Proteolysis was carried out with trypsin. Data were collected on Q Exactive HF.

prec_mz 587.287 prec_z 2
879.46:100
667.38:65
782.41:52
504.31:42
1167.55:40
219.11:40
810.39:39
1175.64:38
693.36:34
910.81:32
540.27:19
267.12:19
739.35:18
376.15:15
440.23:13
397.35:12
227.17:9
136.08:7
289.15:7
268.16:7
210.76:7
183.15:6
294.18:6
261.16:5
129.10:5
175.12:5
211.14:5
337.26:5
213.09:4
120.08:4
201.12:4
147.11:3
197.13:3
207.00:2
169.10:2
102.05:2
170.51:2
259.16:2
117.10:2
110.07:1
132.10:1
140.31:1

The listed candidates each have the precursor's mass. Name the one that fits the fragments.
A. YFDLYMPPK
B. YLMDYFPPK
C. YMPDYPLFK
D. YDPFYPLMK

C. How many b and y ions match? 1 for A, 1 for B, 7 for C and 2 for D.

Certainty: almost certain
Peak identities:
* 879.46 = y7
* 667.38 = y5
* 782.41 = y6
* 504.31 = y4
* 267.12 = a2
* 376.15 = internal PDY
* 440.23 = y7++
* 136.08 = imm. Y
* 183.15 = internal PL-CO
* 294.18 = y2
* 261.16 = internal LF
* 129.10 = y1-H2O
* 211.14 = internal PL
* 213.09 = internal PD
* 120.08 = imm. F
* 147.11 = y1